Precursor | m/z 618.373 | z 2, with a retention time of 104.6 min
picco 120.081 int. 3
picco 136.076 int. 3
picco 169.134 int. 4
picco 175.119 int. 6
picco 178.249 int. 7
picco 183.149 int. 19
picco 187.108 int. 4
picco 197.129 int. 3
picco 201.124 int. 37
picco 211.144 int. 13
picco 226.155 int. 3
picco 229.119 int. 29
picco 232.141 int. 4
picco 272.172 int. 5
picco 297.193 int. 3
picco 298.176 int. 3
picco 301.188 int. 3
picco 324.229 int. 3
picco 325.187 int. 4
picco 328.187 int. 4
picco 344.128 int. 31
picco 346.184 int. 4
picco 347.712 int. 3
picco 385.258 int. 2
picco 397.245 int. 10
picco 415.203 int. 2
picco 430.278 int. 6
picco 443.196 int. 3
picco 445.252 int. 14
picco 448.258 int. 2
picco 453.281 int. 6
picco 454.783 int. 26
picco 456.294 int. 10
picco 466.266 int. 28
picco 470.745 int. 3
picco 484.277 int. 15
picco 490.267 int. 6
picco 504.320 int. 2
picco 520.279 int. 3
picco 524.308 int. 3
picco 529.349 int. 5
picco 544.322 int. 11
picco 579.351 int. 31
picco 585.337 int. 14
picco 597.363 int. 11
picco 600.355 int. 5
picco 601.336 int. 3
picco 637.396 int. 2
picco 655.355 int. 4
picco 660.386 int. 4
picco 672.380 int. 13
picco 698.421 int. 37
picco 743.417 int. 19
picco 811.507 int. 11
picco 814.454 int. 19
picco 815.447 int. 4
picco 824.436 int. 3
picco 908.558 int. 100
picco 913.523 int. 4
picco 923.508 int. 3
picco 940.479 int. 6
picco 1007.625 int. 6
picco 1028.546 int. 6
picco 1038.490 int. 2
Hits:
  DIVPILEALPR - secure, 99%
Mods: none
Formula: C57H98N14O16
Calculated mass: 1234.7285 Da
Bond coverage: 9 of 10
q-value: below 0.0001
Stretches of unproven order: D1-I2
Annotated peaks:
ion	m/z
internal VP-28	169.134
y1	175.119
internal PI-28	183.149
internal VP	197.129
a2	201.124
internal PI	211.144
b2	229.119
y2	272.172
internal PIL	324.229
b3	328.187
y3	385.258
y8^2	454.783
y4	456.294
y9^2	504.320
internal PILEA	524.308
y5	585.337
internal PILEAL	637.396
y6	698.421
y7	811.507
y8	908.558
y9	1007.625

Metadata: This one is from Moorella thermoacetica ATCC 39073. Conditions of this sample: strain: ATCC 39073. Peptides were generated by digestion with trypsin. For these measurements the instrument was Orbitrap Fusion Lumos and fragmentation was done by HCD.